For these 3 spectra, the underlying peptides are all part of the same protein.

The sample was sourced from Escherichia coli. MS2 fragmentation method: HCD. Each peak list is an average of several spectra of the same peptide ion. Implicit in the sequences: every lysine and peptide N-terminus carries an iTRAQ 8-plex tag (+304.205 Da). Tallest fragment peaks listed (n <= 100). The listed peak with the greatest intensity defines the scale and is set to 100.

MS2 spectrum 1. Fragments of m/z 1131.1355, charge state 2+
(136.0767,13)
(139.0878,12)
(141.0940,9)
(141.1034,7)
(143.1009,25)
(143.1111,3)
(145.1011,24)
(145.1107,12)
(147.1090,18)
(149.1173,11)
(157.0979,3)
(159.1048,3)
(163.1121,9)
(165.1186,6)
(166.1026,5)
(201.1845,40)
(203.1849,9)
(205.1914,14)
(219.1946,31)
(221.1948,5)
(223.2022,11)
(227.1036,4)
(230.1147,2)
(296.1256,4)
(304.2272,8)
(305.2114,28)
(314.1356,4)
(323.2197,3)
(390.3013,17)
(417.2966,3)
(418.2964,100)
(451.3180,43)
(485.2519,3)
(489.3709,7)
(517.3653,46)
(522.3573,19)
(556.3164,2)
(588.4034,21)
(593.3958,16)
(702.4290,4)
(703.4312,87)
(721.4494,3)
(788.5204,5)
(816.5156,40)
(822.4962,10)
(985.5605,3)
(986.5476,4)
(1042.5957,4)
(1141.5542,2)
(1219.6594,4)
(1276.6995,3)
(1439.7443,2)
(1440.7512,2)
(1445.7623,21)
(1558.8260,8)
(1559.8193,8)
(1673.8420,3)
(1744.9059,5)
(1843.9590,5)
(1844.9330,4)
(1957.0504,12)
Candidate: LVADLPESFYTQAAK
Confidence: 0.99
Annotation: 418.2964: b1; 703.4312: b4; 517.3653: b2; 451.3180: y1; 816.5156: b5; 305.2114: cleaved tag; 588.4034: b3; 1445.7623: y10; 522.3573: y2; 390.3013: a1; 593.3958: y3; 136.0767: imm Y; 822.4962: y5; 1559.8193: y11 iso1; 1558.8260: y11; 489.3709: a2; 1744.9059: y13; 788.5204: a5; 1843.9590: y14; 314.1356: int(PES); 227.1036: int(PE); 296.1256: int(PES-H2O); 1844.9330: y14 iso1; 1042.5957: b7; 1219.6594: y8; 1673.8420: y12; 721.4494: y4; 1276.6995: b9; 985.5605: y6; 1440.7512: b10 iso1; 1439.7443: b10; 230.1147: int(TQ)

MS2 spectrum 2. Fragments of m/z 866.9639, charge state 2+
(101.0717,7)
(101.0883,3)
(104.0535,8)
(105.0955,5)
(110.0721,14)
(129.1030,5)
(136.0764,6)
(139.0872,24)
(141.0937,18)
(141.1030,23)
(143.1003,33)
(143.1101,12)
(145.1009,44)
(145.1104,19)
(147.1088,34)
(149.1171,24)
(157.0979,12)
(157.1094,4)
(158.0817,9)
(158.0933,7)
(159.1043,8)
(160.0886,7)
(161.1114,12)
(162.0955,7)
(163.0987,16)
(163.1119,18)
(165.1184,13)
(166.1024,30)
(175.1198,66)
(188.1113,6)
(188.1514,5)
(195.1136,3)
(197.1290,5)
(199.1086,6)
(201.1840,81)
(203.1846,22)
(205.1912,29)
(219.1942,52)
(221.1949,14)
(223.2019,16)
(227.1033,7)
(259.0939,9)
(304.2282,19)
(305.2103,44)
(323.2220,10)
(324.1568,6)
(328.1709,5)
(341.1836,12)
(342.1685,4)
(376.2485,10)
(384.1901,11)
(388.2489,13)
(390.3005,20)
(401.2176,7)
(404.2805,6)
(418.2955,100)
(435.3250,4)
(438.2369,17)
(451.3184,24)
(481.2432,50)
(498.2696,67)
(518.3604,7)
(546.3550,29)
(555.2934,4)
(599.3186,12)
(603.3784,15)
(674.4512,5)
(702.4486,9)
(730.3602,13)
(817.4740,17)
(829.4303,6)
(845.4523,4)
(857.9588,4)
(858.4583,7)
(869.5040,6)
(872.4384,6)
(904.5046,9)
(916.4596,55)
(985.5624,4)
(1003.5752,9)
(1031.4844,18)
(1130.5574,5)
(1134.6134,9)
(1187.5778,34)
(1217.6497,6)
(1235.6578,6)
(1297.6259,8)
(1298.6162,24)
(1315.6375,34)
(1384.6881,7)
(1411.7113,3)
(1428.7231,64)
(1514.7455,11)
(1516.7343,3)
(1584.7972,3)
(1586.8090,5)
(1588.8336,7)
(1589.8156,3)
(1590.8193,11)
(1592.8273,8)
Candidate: LQGVDSVMTPPER
Confidence: 0.99
Annotation: 418.2955: b1; 498.2696: y4; 175.1198: y1; 916.4596: y8; 481.2432: y4-NH3; 305.2103: cleaved tag; 1187.5778: y11; 1315.6375: y12; 546.3550: b2; 1298.6162: y12-NH3; 390.3005: a1; 1031.4844: y9; 817.4740: b5; 603.3784: b3; 730.3602: y6; 599.3186: y5; 157.0979: int(GV); 384.1901: y3-NH3; 1003.5752: b7; 702.4486: b4; 1134.6134: b8; 904.5046: b6; 1297.6259: y12-H2O; 104.0535: imm M; 101.0717: imm Q; 227.1033: int(PE); 518.3604: a2; 401.2176: y3; 858.4583: precursor-NH3++; 158.0933: y1-NH3; 324.1568: int(PPE); 1217.6497: b9-H2O; 199.1086: int(TP); 829.4303: y7; 1235.6578: b9; 674.4512: a4; 129.1030: int(GV-CO); 1130.5574: y10; 985.5624: b7-H2O; 157.1094: y1-H2O; 857.9588: precursor-H2O++; 195.1136: int(PP)

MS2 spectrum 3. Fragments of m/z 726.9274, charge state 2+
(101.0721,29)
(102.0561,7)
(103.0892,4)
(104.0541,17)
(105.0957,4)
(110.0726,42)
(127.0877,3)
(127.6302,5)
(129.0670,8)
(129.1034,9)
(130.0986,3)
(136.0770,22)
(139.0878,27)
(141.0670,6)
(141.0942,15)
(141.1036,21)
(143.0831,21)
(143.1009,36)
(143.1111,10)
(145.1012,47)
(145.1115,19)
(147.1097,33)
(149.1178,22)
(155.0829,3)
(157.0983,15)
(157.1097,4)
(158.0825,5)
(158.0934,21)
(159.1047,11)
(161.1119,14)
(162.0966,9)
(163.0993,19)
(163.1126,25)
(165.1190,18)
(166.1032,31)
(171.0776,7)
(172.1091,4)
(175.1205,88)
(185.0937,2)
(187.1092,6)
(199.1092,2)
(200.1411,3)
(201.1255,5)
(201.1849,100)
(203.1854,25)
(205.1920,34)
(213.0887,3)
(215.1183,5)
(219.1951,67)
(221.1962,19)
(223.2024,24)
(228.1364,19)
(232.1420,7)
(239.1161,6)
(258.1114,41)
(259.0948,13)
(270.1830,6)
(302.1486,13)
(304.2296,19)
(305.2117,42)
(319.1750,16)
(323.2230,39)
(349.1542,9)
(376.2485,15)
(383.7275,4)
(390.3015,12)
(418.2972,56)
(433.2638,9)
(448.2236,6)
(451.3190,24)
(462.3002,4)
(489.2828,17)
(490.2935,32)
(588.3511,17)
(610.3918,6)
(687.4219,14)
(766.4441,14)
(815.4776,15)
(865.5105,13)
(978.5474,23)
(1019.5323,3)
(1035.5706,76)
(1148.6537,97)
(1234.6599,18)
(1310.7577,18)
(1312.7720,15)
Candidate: LGYQVVAVSGR
Confidence: 0.99
Annotation: 175.1205: y1; 1035.5706: y10; 418.2972: b1; 305.2117: cleaved tag; 101.0721: imm Q; 978.5474: y9; 136.0770: imm Y; 158.0934: y1-NH3; 489.2828: y5; 588.3511: y6; 319.1750: y3; 815.4776: y8; 766.4441: b4; 687.4219: y7; 865.5105: b5; 302.1486: y3-NH3; 390.3015: a1; 349.1542: int(GYQ); 232.1420: y2; 448.2236: int(GYQV); 610.3918: a3; 270.1830: int(VVA); 215.1183: y2-NH3; 157.1097: y1-H2O

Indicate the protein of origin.
Probable acrylyl-CoA reductase AcuI (acuI, P26646).

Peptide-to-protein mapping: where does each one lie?
LGYQVVAVSGR (170-180), LQGVDSVMTPPER (262-274), LVADLPESFYTQAAK (282-296).

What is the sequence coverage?
12% of the protein: 39 of 324 residues.